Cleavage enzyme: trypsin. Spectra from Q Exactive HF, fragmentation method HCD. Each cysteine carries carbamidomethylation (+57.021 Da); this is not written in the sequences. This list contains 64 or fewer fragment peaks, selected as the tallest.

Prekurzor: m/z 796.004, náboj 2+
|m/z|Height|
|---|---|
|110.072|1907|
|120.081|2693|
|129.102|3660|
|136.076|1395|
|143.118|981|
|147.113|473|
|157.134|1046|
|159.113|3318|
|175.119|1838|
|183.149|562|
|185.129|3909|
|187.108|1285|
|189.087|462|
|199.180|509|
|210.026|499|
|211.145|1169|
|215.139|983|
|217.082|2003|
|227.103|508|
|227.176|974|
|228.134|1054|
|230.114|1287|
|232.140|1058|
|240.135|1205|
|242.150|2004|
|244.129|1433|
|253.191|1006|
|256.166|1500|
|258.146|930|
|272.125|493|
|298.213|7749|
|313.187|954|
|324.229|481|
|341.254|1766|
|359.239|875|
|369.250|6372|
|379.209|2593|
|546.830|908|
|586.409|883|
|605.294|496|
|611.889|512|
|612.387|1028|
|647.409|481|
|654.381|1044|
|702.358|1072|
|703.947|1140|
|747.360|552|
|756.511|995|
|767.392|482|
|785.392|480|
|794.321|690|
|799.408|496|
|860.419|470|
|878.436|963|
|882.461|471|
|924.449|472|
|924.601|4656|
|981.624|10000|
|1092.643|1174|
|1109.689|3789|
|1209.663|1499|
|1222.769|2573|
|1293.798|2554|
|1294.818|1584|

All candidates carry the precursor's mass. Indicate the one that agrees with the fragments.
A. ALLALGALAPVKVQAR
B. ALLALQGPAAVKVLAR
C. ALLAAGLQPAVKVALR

ALLALQGPAAVKVLAR, listed as B. Matched b and y ions by option: 11 for A, 15 for B and 13 for C.

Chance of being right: 99%
Peaks accounted for: 157.134 is a2, 175.119 is y1, 185.129 is b2, 199.180 is int(LL-CO), 227.176 is int(LL), 240.135 is int(PAA), 242.150 is int(LQ), 298.213 is b3, 313.187 is int(ALQ), 341.254 is a4, 359.239 is y3, 369.250 is b4, 546.830 is y11-NH3 2+, 586.409 is y5, 611.889 is y12 2+, 647.409 is y13 2+, 703.947 is y14 2+, 756.511 is y7, 924.601 is y9, 981.624 is y10, 1109.689 is y11, 1222.769 is y12, 1293.798 is y13